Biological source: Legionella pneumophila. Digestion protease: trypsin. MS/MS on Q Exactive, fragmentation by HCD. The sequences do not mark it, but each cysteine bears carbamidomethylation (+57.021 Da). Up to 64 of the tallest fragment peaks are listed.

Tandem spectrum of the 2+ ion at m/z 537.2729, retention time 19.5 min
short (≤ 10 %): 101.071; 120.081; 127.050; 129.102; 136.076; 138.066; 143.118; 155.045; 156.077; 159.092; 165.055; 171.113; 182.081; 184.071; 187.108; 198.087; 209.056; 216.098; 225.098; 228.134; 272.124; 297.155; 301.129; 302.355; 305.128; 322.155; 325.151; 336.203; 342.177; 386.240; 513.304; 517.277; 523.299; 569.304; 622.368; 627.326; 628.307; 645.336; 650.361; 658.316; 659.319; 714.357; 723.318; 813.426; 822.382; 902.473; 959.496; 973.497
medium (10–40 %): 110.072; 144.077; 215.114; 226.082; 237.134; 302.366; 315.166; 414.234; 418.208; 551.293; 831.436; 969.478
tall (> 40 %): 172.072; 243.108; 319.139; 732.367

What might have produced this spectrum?
NGAVSQVVHY
Probability correct: 99%

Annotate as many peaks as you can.
182.081,y1
319.139,y2
418.208,y3
517.277,y4
645.336,y5
732.367,y6
831.436,y7
902.473,y8
959.496,y9
172.072,b2
243.108,b3
342.177,b4
301.129,y2-H2O
628.307,y5-NH3
714.357,y6-H2O
813.426,y7-H2O
155.045,b2-NH3
225.098,b3-H2O
226.082,b3-NH3
325.151,b4-NH3
144.077,a2
215.114,a3
143.118,internal AV-CO
171.113,internal AV
187.108,internal VS
198.087,internal SQ-H2O
216.098,internal SQ
228.134,internal QV
237.134,internal VH
297.155,internal VSQ-H2O
315.166,internal VSQ
336.203,internal VVH
414.234,internal VSQV
101.071,imm(Q)
110.072,imm(H)
136.076,imm(Y)

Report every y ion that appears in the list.
y1, y2, y3, y4, y5, y6, y7, y8 and y9.

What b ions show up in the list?
b2, b3 and b4.

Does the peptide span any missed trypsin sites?
No, none.

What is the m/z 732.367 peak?
The signal at m/z 732.367 is annotated y6: the last 6 residues (SQVVHY), charge 1+.